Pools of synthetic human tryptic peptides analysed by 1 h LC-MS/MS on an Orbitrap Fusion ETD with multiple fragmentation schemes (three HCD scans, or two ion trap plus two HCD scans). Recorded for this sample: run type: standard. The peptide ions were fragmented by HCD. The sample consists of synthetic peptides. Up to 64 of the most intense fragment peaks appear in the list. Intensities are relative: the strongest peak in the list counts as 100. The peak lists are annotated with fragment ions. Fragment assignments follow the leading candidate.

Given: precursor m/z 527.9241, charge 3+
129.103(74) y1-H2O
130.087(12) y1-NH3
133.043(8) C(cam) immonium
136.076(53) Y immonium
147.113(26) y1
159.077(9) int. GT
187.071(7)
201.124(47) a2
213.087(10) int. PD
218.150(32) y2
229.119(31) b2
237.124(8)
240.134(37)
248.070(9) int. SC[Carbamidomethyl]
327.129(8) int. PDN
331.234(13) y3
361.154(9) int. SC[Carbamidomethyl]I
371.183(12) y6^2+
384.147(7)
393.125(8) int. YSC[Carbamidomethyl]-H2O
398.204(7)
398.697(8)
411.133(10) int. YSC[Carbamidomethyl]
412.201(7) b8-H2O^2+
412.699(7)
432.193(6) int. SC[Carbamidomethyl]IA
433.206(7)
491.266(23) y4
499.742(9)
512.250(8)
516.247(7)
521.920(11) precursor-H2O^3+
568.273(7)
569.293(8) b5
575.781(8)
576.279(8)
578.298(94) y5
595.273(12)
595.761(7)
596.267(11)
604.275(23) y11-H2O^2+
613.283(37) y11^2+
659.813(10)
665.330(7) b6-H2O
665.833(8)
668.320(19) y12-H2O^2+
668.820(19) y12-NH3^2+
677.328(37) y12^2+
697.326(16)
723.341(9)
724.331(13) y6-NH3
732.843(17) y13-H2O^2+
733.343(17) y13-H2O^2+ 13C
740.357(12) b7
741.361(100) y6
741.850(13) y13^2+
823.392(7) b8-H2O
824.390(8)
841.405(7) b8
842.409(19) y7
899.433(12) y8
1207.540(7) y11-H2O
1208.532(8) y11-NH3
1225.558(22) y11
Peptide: VEKPDNGTYSC[Carbamidomethyl]IAK (very high, 99%)
Modified residues: carbamidomethylation on C11
Molecular formula: C67H108N18O24S
Matched intensity: 81%